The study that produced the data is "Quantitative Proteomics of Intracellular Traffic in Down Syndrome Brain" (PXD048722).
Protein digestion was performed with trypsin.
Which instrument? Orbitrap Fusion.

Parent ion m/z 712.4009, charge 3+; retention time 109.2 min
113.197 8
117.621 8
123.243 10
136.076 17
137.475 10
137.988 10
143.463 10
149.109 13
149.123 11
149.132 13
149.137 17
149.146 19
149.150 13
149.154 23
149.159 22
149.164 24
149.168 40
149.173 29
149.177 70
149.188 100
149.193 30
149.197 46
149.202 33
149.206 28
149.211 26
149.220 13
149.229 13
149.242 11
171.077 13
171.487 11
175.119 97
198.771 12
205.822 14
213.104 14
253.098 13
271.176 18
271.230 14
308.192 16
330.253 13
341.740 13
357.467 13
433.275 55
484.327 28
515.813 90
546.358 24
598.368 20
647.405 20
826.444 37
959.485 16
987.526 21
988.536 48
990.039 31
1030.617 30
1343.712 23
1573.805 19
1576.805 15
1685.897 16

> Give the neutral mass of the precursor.
Result 2134.181 Da; calc: (m/z − 1.00728) × 3.

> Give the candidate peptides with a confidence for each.
1) (+304.21)-QITQNTDYRLNPVLR, probability 99%

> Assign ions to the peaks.
immonium Y = 136.076 | y1 = 175.119 | y2-NH3 = 271.176 | b1 = 433.275 | y4 = 484.327 | y8 2+ = 515.813 | b2 = 546.358 | y5 = 598.368 | b3 = 647.405 | b11 2+ = 826.444 | y8 = 1030.617 | y11-NH3 = 1343.712 | y14-NH3 = 1685.897

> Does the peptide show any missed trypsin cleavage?
n = 1; after R9.

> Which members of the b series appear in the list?
b1, b2, b3 and b11.

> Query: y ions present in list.
y1, y4, y5 and y8.